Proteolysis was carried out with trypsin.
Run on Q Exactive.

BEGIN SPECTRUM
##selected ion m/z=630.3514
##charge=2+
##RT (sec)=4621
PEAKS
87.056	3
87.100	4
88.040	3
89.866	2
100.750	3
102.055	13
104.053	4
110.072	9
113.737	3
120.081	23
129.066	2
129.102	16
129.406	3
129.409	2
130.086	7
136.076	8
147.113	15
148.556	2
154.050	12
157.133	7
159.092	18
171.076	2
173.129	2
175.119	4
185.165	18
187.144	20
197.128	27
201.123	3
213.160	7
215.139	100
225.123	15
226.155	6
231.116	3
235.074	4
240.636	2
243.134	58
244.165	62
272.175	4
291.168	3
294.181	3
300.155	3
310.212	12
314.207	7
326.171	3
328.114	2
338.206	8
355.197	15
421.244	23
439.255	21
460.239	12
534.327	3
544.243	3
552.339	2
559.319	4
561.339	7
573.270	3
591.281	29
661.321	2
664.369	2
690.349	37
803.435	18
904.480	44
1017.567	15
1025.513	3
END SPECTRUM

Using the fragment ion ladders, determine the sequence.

The neutral mass calculated from the precursor m/z 630.3514 and charge 2+ is 1258.688 Da.

Stepping through the y ions from the C-terminus, beginning from water plus a proton (19.018):
y1 147.113: +128.095 = K
y2 244.165: +97.052 = P
y4 460.239: +216.074 = a gap, perhaps D + T, or E + S
y5 591.281: +131.042 = M
y6 690.349: +99.068 = V
y7 803.435: +113.086 = L/I
y8 904.480: +101.045 = T
y9 1017.567: +113.087 = L/I
Going from the last y ion to the whole peptide (MH+): 242.13 = a gap, perhaps E + L/I, or K + N

These singly charged ions give only part of the sequence: [242.13 Da]LTLVM[216.074 Da]PK. Mass does not tell L from I, so L stands for either.

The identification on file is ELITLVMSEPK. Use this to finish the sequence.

242.13 Da is EL, whose residues add up to 242.127.
216.074 Da is SE, whose residues add up to 216.075.
Its calculated mass is 1258.684 Da, and the precursor gives 1258.688.

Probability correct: 0.99
Peak annotations:
ion	m/z
a(1)	102.055
imm(M)	104.053
y(1)-H2O	129.102
y(1)-NH3	130.086
y(1)	147.113
internal LV-CO	185.165
internal LV	213.160
a(2)	215.139
b(2)-H2O	225.123
y(2)-H2O	226.155
internal VM	231.116
b(2)	243.134
y(2)	244.165
internal TLV	314.207
b(3)-H2O	338.206
y(3)-H2O	355.197
b(4)-H2O	439.255
y(4)	460.239
b(5)-H2O	552.339
y(5)-H2O	573.270
y(5)	591.281
y(6)	690.349
y(7)	803.435
y(8)	904.480
y(9)	1017.567